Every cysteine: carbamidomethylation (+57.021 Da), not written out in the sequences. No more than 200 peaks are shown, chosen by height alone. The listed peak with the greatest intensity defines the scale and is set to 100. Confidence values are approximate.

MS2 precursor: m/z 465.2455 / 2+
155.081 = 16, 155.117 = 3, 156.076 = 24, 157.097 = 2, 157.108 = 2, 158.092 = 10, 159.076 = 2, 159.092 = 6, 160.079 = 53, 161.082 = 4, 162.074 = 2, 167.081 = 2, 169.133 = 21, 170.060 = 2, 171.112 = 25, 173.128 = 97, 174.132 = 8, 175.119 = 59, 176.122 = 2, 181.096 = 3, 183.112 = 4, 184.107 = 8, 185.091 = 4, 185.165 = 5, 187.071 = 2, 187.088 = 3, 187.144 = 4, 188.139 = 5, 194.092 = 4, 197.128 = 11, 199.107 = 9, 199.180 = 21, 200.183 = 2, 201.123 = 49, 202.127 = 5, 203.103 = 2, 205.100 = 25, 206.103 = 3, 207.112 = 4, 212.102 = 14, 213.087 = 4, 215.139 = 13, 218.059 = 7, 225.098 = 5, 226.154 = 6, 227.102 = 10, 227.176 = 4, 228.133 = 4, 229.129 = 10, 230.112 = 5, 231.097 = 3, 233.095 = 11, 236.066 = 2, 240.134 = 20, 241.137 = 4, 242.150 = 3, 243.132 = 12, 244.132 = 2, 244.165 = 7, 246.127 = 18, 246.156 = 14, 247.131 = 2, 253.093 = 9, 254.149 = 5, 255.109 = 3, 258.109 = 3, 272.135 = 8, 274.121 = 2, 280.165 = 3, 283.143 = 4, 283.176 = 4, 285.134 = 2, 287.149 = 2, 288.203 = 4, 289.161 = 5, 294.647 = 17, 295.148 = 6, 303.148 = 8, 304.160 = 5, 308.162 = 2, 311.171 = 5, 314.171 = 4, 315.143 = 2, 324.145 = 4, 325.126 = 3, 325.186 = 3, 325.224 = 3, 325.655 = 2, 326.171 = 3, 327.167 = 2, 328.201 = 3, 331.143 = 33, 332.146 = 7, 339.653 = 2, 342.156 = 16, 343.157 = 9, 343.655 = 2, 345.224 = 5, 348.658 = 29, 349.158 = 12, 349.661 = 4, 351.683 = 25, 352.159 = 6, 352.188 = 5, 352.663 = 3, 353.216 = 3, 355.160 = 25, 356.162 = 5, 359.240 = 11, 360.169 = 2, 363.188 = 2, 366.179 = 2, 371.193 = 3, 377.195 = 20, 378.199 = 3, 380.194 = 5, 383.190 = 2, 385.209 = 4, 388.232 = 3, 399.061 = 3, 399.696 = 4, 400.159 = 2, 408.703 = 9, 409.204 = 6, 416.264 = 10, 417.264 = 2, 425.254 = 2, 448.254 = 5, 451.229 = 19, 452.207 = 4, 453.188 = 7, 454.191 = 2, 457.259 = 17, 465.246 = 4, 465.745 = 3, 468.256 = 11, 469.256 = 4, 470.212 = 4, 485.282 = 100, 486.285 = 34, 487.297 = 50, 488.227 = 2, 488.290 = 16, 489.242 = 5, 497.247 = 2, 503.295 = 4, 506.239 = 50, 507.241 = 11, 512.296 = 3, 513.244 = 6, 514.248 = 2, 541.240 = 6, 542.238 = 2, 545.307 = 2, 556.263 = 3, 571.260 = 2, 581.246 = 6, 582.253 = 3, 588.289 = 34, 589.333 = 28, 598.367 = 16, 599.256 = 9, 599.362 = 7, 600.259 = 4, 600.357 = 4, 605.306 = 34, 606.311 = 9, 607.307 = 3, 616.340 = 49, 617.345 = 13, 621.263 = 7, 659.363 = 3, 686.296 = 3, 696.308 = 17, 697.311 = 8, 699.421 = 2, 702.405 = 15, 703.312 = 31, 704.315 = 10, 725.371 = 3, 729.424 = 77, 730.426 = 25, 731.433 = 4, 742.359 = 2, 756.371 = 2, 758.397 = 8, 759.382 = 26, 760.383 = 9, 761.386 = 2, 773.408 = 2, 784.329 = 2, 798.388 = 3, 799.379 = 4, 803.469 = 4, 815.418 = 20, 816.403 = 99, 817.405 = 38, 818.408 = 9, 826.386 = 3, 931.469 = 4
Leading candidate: LGGPVEMAR
Confidence in the match: confident
Modified residues: none
Elemental formula: C39H68N12O12S
Mass error: -3.9 ppm
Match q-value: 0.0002
Protein: UPF0301 protein SPO0296 (SPO0296, Q5LX84)
Location: 70-78
Taxon: Ruegeria pomeroyi
Observed mass: 928.476 Da
Explained peaks: 816.403 (y8), 175.119 (y1), 506.239 (y4), 817.405 (y8 M+1), 605.306 (y5), 759.382 (y7), 351.683 (y6(2+)), 171.112 (b2), 377.195 (y3), 246.156 (y2), 212.102 (int GGP), 507.241 (y4 M+1), 229.129 (y2-17), 158.092 (y1-17), 760.383 (y7 M+1), 818.408 (y8 M+2), 408.703 (y8(2+)), 606.311 (y5 M+1), 409.204 (y8(2+) M+1), 311.171 (int GGPV), 352.188 (y6(2+) M+1), 254.149 (int GPV), 380.194 (y7(2+)), 228.133 (b3), 399.696 (y8-18(2+)), 799.379 (y8-17), 465.246 (p(2+)), 378.199 (y3 M+1), 371.193 (y7-18(2+)), 465.745 (p(2+) M+1), 326.171 (int PVE), 325.186 (b4), 798.388 (y8-18), 176.122 (y1 M+1), 488.227 (y4-18), 383.190 (int GPVE), 761.386 (y7 M+2), 308.162 (int PVE-18), 742.359 (y7-17), 157.108 (y1-18), 360.169 (y3-17)
Looks chimeric with: TVIEAAVAR [z=2] - 201.123 (b2), 345.224 (y3), 416.264 (y4), 487.297 (y5), 616.340 (y6), 729.424 (y7)

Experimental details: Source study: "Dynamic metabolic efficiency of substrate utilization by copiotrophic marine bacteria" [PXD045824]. Species listed for the study: Alteromonas macleodii and Ruegeria pomeroyi DSS-3. Experimental condition: strain: DSS-3; material: cells; medium: acetate. The digestion used trypsin. Run on Orbitrap Fusion.